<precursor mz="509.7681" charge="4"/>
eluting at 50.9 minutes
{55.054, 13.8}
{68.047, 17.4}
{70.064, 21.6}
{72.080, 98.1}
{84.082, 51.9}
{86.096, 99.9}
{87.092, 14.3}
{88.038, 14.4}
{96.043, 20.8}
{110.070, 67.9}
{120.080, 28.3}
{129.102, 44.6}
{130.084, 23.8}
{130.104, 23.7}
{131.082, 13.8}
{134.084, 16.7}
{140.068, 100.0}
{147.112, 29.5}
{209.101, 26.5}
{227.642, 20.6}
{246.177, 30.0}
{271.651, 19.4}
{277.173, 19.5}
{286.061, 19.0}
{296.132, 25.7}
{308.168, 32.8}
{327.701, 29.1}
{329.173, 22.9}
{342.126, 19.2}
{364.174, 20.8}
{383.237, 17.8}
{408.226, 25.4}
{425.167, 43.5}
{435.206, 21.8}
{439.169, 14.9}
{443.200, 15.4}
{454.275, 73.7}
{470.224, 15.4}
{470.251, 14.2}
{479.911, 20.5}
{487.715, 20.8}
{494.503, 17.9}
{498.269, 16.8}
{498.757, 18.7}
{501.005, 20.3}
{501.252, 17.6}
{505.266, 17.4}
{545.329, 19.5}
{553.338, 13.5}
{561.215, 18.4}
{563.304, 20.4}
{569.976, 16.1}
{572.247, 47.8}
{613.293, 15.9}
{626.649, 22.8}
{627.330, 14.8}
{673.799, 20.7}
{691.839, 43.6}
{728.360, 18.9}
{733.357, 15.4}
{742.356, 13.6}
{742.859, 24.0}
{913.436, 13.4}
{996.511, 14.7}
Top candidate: GTHFEIEVKPEDTVAHVK
Confidence in the match: moderate
Precursor neutral mass: 2035.043 Da
Labelled peaks: {"imm(L/I)": 86.10, "imm(V)": 72.08, "y(4)": 454.28, "imm(H)": 110.07, "imm(K-NH3)": 84.08, "b(5)": 572.25, "y(1)-H2O": 129.10, "b(12)^2": 691.84, "internal VAH": 308.17, "y(2)": 246.18, "y(1)": 147.11, "y(6)^2": 327.70, "imm(F)": 120.08, "internal AH": 209.10, "b(3)": 296.13, "y(11)^3": 408.23, "b(13)^2+i": 742.86, "y(1)-NH3": 130.08, "y(16)^3": 626.65, "imm(P)": 70.06, "y(4)^2": 227.64, "y(5)^2": 277.17, "internal PED": 342.13, "y(3)": 383.24, "precursor-H2O^4": 505.27, "y(9)^2": 498.27, "b(4)": 443.20, "b(13)-H2O^2": 733.36, "internal KPED": 470.22, "imm(D)": 88.04, "a(2)": 131.08, "b(13)^2": 742.36, "y(5)": 553.34, "b(8)": 913.44}

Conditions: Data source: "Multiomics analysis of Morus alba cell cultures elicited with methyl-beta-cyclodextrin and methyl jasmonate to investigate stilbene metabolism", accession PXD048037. The specimen is from Morus alba. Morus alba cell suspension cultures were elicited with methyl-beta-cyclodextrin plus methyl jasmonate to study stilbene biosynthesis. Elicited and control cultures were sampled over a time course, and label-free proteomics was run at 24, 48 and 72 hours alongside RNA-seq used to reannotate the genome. Sample conditions: material: suspension culture cells; extract: total protein, phenol extraction, tryptic digest. Digest: trypsin. Fragmentation was carried out by CID, with 6550 iFunnel Q-TOF LC/MS as the instrument.